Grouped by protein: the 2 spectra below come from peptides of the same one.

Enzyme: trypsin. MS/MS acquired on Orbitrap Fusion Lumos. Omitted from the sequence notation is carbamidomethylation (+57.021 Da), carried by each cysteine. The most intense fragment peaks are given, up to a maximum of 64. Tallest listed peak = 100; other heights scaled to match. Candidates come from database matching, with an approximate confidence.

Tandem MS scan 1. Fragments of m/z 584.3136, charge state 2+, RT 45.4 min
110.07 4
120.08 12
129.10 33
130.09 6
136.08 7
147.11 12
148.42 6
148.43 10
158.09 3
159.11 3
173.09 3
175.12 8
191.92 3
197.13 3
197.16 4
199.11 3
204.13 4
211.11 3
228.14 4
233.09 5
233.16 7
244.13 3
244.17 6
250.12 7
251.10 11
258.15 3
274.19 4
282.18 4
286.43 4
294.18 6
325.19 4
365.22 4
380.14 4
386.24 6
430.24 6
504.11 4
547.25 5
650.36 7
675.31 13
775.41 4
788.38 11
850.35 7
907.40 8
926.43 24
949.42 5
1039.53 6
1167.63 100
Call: KINQSTMAFK (0.99)
Fragment ions:
  129.10 y1-18
  926.43 y8
  120.08 imm. F
  147.11 y1
  1039.53 y9
  294.18 y2
  130.09 y1-17
  365.22 y3

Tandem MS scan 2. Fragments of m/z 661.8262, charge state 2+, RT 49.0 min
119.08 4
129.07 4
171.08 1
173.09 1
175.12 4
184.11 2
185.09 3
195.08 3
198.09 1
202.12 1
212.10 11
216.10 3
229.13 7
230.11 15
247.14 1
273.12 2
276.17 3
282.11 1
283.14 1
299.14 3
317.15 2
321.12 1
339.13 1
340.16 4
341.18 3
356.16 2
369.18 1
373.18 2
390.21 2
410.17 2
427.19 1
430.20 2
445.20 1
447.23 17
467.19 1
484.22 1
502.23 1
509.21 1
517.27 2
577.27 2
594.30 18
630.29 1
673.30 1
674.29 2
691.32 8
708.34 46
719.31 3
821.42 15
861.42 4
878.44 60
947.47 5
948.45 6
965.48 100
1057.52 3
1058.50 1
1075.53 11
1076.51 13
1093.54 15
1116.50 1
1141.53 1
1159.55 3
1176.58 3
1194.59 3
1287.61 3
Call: GATQSGINFGNTR (0.99)
Fragment ions:
  965.48 y9
  878.44 y8
  708.34 y6
  594.30 y5
  447.23 y4
  230.11 b3
  1093.54 y10
  821.42 y7
  1076.51 y10-17
  1075.53 y10-18
  212.10 b3-18
  691.32 y6-17
  948.45 y9-17
  947.47 y9-18
  175.12 y1
  129.07 b2
  340.16 b4-18
  861.42 y8-17
  276.17 y2
  1176.58 y11-18
  216.10 int. QS
  1194.59 y11
  299.14 int. TQS-18
  577.27 y5-17
  373.18 y3-17
  317.15 int. TQS
  273.12 int. QSG
  430.20 y4-17
  390.21 y3
  427.19 b5-18
  484.22 b6-18
  198.09 int. QS-18
  202.12 a3
  445.20 b5
  173.09 int. AT
  502.23 b6

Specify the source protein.
Transgelin (g.10536, A0A1B6FMU2, Cuerna arida).

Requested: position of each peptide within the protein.
KINQSTMAFK (76-85), GATQSGINFGNTR (174-186).

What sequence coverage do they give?
Together they cover 23 out of 188 residues (12%).